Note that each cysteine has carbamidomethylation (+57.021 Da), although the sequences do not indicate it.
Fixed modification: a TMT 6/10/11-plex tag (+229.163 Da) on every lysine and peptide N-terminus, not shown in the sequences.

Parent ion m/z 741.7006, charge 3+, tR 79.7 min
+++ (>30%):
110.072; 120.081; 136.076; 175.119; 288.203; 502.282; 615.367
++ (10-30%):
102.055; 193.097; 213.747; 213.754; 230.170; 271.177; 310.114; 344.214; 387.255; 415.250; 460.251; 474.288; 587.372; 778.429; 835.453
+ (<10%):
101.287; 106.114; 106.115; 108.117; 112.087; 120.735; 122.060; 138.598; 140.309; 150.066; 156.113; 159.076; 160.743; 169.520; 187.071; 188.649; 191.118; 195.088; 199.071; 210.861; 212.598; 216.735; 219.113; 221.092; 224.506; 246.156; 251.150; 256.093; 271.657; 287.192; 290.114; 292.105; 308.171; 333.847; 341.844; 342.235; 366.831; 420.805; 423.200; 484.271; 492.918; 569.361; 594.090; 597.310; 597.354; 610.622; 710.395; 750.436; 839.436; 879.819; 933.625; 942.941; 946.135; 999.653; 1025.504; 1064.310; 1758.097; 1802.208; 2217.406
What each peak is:
102.06 Imm-E
110.07 Imm-H
112.09 Imm-R-NH3
120.08 Imm-F
136.08 Imm-Y
159.08 internal AS
175.12 y1+
187.07 internal AD
191.12 internal FA-CO
193.10 internal YG-CO
195.09 internal HG
219.11 internal FA
221.09 internal YG
230.17 intact tag
251.15 internal LH
271.18 y2-NH3+
287.19 b1+
288.20 y2+
308.17 internal LHG
310.11 internal HGD
344.21 b2+
387.26 a3+
415.25 b3+
423.20 internal LHGD
460.25 y4+
474.29 a4+
484.27 b4-H2O+
502.28 b4+
587.37 a5+
597.31 y5+
597.35 b5-H2O+
615.37 b5+
710.40 y6+
750.44 a6+
778.43 b6+
835.45 b7+
839.44 y7+
1025.50 y9+
Best hit: GGASIYGSEFADELHGDLR, confident, 99%
Modified residues: only the fixed ones; Formula: C94[13C]4H148N25[15N]O33; Calculated mass: 2222.0807 Da; Mass error: -0.3 ppm; Backbone bonds with an ion: 14 of 18; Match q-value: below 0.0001; Organism: Drosophila melanogaster; Neutral mass: 2222.080 Da; Order taken from the database: S8-F10, A11-D12, G16-D17

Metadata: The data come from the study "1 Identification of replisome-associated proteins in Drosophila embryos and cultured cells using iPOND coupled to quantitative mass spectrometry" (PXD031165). Species sampled: Drosophila melanogaster. The sample: material: whole embryos; time: 3-5 h after egg laying (post-MZT); extract: iPOND streptavidin pull-down of EdU-labelled nascent chromatin; multiplexed conditions: EdU pulse and thymidine chase replicates. enzyme=trypsin. Fragmentation by HCD.